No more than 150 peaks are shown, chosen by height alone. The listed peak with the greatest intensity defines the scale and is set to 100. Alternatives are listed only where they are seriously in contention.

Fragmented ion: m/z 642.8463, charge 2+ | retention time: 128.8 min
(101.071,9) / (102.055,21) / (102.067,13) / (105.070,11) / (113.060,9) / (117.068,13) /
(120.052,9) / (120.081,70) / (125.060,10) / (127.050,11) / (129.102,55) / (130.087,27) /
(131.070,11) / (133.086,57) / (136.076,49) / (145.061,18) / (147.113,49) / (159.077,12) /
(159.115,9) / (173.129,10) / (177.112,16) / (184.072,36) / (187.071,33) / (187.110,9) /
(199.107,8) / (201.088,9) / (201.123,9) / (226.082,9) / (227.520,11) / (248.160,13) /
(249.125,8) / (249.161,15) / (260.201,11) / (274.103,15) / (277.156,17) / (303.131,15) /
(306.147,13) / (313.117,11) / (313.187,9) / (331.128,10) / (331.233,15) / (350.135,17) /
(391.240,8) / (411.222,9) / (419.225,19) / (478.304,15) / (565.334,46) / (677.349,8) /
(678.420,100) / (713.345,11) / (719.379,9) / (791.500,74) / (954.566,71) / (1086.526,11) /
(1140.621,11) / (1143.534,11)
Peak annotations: 678.420 (y6); 791.500 (y7); 954.566 (y8); 120.081 (imm. F); 129.102 (y1-H2O); 147.113 (y1); 136.076 (imm. Y); 565.334 (y5); 184.072 (b3-H2O); 187.071 (GE internal); 130.087 (y1-NH3); 102.055 (imm. E); 145.061 (b2); 277.156 (YL internal); 350.135 (GEY internal); 249.161 (YL-CO internal); 303.131 (a4); 478.304 (y4); 331.233 (y3); 274.103 (SGE internal); 306.147 (SFA internal); 117.068 (a2); 159.077 (GE-CO internal); 1140.621 (y10); 260.201 (y2); 127.050 (b2-H2O); 313.117 (b4-H2O); 331.128 (b4); 173.129 (LS-CO internal); 201.123 (LS internal)
Proposed peptide: GSGEYLLSFALK (confident)
Monoisotopic mass: 1283.6762 Da | Mass error: +1.5 ppm | Share of listed intensity explained: 73% | Bond coverage: 9 of 11 | Organism: Saccharomyces cerevisiae | Observed mass: 1283.678 Da | Order taken from the database: G1-S2, G3-E4

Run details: Organism(s): Saccharomyces cerevisiae. Sample conditions: material: mitochondria. Digestion was done with trypsin. The data come from Orbitrap Exploris 480.